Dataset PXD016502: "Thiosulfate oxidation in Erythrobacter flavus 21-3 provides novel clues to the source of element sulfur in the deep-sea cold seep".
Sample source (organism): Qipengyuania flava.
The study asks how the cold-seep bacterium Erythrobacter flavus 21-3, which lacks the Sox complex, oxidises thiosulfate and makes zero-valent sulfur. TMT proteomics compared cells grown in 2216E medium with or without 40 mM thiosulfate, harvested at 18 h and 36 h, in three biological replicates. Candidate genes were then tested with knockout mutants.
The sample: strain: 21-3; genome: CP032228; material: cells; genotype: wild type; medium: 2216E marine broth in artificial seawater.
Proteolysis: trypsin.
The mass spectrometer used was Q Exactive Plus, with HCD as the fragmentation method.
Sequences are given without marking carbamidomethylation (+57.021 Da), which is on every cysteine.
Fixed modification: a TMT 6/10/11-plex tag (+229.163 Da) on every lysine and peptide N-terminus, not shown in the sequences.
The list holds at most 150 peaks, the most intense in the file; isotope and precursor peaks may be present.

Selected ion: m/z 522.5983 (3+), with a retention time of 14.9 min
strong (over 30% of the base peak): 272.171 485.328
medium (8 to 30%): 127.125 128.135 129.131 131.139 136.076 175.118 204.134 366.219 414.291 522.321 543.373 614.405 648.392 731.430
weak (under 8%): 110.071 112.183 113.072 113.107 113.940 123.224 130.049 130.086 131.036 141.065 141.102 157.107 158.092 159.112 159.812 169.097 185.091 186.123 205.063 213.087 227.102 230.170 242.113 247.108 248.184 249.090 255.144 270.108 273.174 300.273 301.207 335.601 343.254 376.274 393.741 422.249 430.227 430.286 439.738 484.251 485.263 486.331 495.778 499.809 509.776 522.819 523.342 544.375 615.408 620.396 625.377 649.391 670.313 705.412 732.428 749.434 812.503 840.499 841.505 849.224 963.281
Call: ALAYTM[Oxidation]GEPDPR
Probability: 99%
Elemental formula: C65[13C]4H109N16[15N]O22S | Theoretical neutral mass: 1564.7758 Da | Intensity explained: 66% | Bond coverage: 9 of 11 | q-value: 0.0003 | Source protein: Aminopeptidase N (D0Y83_05505, A0A5P6NC80) | Protein positions: 110-121 | Organism: Qipengyuania flava | Measured neutral mass: 1564.773 Da
Ion assignments: reporter at 127.125 | reporter at 128.135 | reporter at 129.131 | reporter at 131.139 | imm. Y at 136.076 | y1-18 at 157.107 | y1-17 at 158.092 | y1 at 175.118 | internal PD-28 at 185.091 | internal M[Oxidation]G at 205.063 | internal PD at 213.087 | internal EP at 227.102 | intact tag at 230.170 | internal TM[Oxidation] at 249.090 | y2-17 at 255.144 | y2 at 272.171 | y2+i at 273.174 | b1 at 301.207 | b2 at 414.291 | y4 at 484.251 | b3 at 485.328 | b3+i at 486.331 | a4 at 620.396 | b4 at 648.392 | b4+i at 649.391 | y6 at 670.313 | b5-18 at 731.430 | b5-18+i at 732.428 | b5 at 749.434